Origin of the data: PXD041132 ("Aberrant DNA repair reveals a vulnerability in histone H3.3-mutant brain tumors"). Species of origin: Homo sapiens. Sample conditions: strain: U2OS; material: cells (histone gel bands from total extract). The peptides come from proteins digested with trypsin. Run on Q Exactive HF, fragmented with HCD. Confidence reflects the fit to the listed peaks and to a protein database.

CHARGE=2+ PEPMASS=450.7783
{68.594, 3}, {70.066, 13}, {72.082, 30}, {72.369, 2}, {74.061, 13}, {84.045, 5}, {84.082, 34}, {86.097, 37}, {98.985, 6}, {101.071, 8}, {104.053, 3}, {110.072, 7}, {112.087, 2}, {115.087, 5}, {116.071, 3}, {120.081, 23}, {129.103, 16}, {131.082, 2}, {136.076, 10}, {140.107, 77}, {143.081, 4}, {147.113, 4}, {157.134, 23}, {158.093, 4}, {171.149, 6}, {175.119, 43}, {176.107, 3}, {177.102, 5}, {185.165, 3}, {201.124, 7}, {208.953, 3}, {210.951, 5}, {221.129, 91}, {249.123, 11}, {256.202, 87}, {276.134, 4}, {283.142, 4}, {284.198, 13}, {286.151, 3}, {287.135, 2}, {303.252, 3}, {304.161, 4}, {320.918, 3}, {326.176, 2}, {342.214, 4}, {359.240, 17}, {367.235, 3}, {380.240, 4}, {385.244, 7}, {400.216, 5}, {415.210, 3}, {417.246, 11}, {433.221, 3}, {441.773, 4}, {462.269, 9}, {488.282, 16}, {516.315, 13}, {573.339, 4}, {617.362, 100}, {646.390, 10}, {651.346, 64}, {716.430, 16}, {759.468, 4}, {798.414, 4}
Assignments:
y1 +R: 175.119
y2 +E: 304.161
y3 +I: 417.246
y4 +V: 516.315
y5 +T: 617.362
y6 +V: 716.430
b2 +K[Propionyl]V: 284.198
b3 +T: 385.244
y1-NH3: 158.093
y2-H2O: 286.151
y2-NH3: 287.135
y3-NH3: 400.216
b3-H2O: 367.235
a1: 157.134
a2: 256.202
parent-H2O^2: 441.773
int(VT): 201.124
immonium V: 72.082
immonium T: 74.061
immonium E-H2O: 84.045
immonium L/I: 86.097
immonium R-NH3: 112.087
Putative IDs: {"K[Propionyl]VTVIER": "probable"}
PTMs: propionylation on K1
Molecular formula: C40H73N11O12
Calculated monoisotopic mass: 899.5440 Da
Precursor error: -2.2 ppm
Source protein: Squalene monooxygenase (SQLE, Q14534)
Protein positions: 148-154